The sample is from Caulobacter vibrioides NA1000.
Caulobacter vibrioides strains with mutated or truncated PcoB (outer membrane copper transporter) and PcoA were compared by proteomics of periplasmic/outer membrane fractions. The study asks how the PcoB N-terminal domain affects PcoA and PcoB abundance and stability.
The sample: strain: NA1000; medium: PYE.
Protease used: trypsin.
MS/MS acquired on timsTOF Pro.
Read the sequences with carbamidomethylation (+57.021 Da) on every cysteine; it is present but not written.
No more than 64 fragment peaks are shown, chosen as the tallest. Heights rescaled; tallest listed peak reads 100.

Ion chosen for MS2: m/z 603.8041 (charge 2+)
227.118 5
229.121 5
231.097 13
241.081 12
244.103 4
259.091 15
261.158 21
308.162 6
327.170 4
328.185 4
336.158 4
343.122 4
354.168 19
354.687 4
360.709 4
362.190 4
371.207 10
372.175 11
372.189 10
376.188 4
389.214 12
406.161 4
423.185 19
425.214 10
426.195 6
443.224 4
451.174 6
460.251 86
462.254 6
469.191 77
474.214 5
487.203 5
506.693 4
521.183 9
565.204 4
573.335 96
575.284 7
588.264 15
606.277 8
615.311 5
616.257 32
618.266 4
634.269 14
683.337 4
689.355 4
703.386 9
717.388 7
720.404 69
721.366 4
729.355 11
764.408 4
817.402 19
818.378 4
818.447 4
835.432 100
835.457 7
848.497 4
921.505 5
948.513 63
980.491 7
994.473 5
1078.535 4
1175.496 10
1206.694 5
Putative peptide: EEIDFLAQNK
ID confidence: firm
Modifications: none
Molecular formula: C53H83N13O19
Theoretical neutral mass: 1205.5928 Da
Mass error: +0.7 ppm
From protein: Dihydroorotase (CCNA_00392, A0A0H3C5S1)
Residues: 239-248
Species: Caulobacter vibrioides
Neutral mass: 1205.594 Da
Stretches of unproven order: N9-K10
Peak labels: {"835.432": "y7", "573.335": "y5", "460.251": "y4", "469.191": "b4-H2O", "720.404": "y6", "948.513": "y8", "616.257": "b5-H2O", "261.158": "y2", "354.168": "b3-H2O", "259.091": "b2", "634.269": "b5", "231.097": "a2", "241.081": "b2-H2O", "389.214": "y3", "729.355": "b6-H2O", "372.175": "b3", "372.189": "y3-NH3", "703.386": "y6-NH3", "606.277": "a5", "487.203": "b4", "443.224": "y4-NH3", "376.188": "int. IDF", "360.709": "y6^2+"}